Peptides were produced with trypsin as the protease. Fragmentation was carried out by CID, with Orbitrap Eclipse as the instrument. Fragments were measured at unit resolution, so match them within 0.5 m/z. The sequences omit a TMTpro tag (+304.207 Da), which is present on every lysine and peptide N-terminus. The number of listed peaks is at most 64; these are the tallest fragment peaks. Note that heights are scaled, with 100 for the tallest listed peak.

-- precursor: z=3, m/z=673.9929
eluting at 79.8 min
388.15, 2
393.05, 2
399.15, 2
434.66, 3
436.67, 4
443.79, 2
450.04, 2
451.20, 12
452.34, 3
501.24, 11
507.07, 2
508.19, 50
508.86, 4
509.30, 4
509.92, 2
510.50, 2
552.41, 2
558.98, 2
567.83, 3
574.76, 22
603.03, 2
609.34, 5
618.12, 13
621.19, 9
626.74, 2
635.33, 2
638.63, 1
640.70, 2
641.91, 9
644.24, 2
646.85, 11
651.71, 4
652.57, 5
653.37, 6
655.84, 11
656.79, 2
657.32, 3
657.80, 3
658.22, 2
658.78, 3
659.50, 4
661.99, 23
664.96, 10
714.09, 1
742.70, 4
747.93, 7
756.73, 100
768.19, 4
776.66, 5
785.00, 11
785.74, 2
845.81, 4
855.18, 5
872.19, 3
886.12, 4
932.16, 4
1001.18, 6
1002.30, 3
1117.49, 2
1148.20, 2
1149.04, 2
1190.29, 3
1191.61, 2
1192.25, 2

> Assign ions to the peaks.
451.20 -> y1 +K; 508.19 -> y2 +G; 393.05 -> y4++ +NY; 872.19 -> y5 +S; 436.67 -> y5++; 567.83 -> y7++ +DF; 886.12 -> b5; 1001.18 -> b6 +D; 1148.20 -> b7 +F; 574.76 -> b7++; 618.12 -> b8++ +S; 756.73 -> b10++ +NY; 768.19 -> y4-NH3; 501.24 -> b6++ or y6-H2O++; 452.34 -> y1 M+1; 1002.30 -> b6 M+1

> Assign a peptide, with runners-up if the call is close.
- M[+15.9949]DM[+15.9949]TADFSNYGK, probability 99%